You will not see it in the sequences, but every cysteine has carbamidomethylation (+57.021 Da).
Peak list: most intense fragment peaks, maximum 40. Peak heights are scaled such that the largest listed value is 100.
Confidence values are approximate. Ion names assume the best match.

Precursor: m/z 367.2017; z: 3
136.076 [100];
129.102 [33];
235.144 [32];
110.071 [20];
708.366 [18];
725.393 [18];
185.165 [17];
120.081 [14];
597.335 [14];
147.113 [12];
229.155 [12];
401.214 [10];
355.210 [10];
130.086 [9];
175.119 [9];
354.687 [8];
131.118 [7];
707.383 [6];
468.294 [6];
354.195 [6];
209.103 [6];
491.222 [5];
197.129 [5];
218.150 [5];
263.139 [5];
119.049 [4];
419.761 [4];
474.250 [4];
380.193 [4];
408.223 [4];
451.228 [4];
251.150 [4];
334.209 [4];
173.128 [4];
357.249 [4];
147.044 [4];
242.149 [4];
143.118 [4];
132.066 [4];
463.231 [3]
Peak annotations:
* 147.113 = y1
* 408.223 = y3
* 242.149 = b2
* 129.102 = y1-H2O
* 130.086 = y1-NH3
* 110.071 = Imm-H
* 120.081 = Imm-F
Interpretation: QLIEAHFNK
Match confidence: 90%
Modified residues: none; Monoisotopic mass: 1098.5822 Da; Bonds covered: 3 of 8; Precursor neutral mass: 1098.583 Da; Order not shown by the fragments: Q1-L2, I3-H6, F7-N8

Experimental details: Peptides were generated by digestion with trypsin. Recorded with HCD fragmentation (instrument: Orbitrap Exploris 480).